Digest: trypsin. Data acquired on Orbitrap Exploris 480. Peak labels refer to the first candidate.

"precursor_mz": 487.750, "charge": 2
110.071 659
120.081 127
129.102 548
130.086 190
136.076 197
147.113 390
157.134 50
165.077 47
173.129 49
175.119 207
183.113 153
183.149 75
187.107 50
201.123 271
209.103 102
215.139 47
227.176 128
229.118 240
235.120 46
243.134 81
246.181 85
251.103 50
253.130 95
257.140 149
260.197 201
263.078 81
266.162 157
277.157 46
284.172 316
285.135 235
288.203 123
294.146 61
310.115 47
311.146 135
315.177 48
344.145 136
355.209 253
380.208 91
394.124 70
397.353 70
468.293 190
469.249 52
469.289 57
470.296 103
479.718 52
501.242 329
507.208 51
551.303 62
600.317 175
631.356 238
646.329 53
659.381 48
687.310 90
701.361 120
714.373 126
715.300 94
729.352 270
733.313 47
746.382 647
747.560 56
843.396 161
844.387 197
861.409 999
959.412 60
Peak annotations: 147.11 = y1 +K, 284.17 = y2 +H, 355.21 = y3 +A, 468.29 = y4 +L, 631.36 = y5 +Y, 746.38 = y6 +D, 861.41 = y7 +D, 229.12 = b2 +LD, 344.15 = b3 +D, 507.21 = b4 +Y, 129.10 = y1-H2O, 130.09 = y1-NH3, 266.16 = y2-H2O, 729.35 = y6-NH3, 843.40 = y7-H2O, 844.39 = y7-NH3, 201.12 = a2, 209.10 = int AH, 277.16 = int YL, 394.12 = int DDY, 110.07 = immonium H, 136.08 = immonium Y
Suggested sequence: LDDYLAHK, 99%
Calculated monoisotopic mass: 973.4869 Da
Intensity explained: 61%
Cleavages seen: 7 of 7
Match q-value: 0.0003
Measured neutral mass: 973.485 Da
Order not fixed by the main ion series: none